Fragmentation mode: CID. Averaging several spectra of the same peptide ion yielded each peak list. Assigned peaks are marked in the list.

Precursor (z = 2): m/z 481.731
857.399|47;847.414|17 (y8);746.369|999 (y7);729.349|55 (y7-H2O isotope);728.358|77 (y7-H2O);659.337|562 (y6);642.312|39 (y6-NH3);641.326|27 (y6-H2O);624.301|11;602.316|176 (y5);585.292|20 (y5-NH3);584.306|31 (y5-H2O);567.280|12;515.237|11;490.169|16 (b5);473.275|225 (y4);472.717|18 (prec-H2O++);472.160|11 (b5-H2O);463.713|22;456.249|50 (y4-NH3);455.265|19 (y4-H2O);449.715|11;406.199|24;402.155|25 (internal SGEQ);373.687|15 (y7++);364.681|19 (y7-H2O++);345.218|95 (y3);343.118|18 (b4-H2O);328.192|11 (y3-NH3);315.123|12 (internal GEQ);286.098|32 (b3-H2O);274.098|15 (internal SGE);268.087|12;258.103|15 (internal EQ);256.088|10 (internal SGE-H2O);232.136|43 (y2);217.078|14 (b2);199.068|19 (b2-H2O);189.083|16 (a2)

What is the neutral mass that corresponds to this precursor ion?
That works out to 961.447 Da: (m/z − 1.00728) × 2.

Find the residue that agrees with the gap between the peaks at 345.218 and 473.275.
Difference 128.057, in line with glutamine (Q) (residue mass 128.059).

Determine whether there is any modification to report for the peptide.
No, none to report.

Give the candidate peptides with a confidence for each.
DTSGEQLGR (confident)

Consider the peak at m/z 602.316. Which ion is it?
m/z 602.316 is due to y5, that is, the last 5 residues (EQLGR), charge 1+.